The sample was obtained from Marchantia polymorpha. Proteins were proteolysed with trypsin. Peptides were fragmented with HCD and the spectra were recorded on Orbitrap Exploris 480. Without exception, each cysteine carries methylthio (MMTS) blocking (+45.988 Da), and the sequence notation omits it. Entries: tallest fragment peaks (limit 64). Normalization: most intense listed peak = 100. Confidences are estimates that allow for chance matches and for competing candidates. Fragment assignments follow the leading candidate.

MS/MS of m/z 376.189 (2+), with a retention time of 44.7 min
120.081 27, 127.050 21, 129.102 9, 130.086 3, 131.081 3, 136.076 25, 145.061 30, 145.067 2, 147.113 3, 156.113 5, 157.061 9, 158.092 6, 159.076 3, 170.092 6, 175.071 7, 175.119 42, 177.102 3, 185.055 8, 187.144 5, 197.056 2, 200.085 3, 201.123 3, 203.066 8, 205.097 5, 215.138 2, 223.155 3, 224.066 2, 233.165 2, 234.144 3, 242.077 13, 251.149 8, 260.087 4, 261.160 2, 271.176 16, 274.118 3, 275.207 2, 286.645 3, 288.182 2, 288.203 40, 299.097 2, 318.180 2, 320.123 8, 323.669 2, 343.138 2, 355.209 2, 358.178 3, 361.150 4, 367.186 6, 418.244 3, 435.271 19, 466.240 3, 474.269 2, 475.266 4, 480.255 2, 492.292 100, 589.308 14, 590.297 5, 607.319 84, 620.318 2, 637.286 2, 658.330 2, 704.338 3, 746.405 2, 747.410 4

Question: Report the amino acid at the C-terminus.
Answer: Residue: arginine (R).

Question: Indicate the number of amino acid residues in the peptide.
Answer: It has 7 residues.

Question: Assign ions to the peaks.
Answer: 120.081 is Imm-F; 127.050 is b2-H2O; 145.061 is b2; 158.092 is y1-NH3; 175.071 is int(SD-CO); 175.119 is y1; 177.102 is int(GF-CO); 185.055 is int(SD-H2O); 203.066 is int(SD); 205.097 is int(GF); 233.165 is int(FL-CO); 242.077 is b3-H2O; 260.087 is b3; 261.160 is int(FL); 271.176 is y2-NH3; 288.203 is y2; 299.097 is b4-H2O; 318.180 is int(GFL); 320.123 is int(DGF); 367.186 is p-H2O²⁺; 418.244 is y3-NH3; 435.271 is y3; 475.266 is y4-NH3; 492.292 is y4; 589.308 is y5-H2O; 590.297 is y5-NH3; 607.319 is y5

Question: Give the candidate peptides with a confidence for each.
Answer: GSDGFLR (99%)

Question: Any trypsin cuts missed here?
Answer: Missed sites: 0.

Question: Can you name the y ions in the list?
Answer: y1, y2, y3, y4 and y5.